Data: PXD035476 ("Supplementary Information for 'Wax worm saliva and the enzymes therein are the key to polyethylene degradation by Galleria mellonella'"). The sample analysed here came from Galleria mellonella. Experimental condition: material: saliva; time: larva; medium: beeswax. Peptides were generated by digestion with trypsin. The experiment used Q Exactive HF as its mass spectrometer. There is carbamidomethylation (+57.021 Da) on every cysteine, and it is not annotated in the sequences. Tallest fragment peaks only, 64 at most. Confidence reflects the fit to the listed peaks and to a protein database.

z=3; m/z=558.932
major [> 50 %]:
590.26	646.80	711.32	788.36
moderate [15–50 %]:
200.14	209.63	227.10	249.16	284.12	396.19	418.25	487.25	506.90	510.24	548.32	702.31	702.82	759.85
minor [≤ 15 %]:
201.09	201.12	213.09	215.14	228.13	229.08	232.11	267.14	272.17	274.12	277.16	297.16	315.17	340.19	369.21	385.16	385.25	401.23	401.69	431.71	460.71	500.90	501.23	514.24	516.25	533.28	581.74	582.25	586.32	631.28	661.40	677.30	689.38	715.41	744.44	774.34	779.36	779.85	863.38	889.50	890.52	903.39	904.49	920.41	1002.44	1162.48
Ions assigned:
* 418.25 = y3 +SRR
* 209.63 = y3^2+
* 533.28 = y4 +D
* 267.14 = y4^2+
* 396.19 = y6^2+ +E[Methyl]D
* 920.41 = y7 +E
* 460.71 = y7^2+
* 510.24 = y8^2+ +V
* 590.26 = y9^2+ +C
* 646.80 = y10^2+ +I
* 711.32 = y11^2+ +E
* 759.85 = y12^2+ +P
* 506.90 = y12^3+
* 788.36 = y13^2+ +G
* 401.23 = y3-NH3
* 516.25 = y4-NH3
* 631.28 = y5-NH3
* 774.34 = y6-NH3
* 903.39 = y7-NH3
* 1002.44 = y8-NH3
* 501.23 = y8-H2O^2+
* 1162.48 = y9-NH3
* 581.74 = y9-NH3^2+
* 702.31 = y11-H2O^2+
* 779.36 = y13-H2O^2+
* 779.85 = y13-NH3^2+
* 227.10 = PE internal
* 274.12 = IC internal
* 284.12 = GPE internal
* 340.19 = PEI internal
* 702.82 = y11-H2O^2+ iso1
Top candidate: VGPEICVEE[Methyl]DDSRR [likely] or VGPEICVEED[Methyl]DSRR [long shot]
Same sequence; the site is what is uncertain.
Observed mass: 1673.774 Da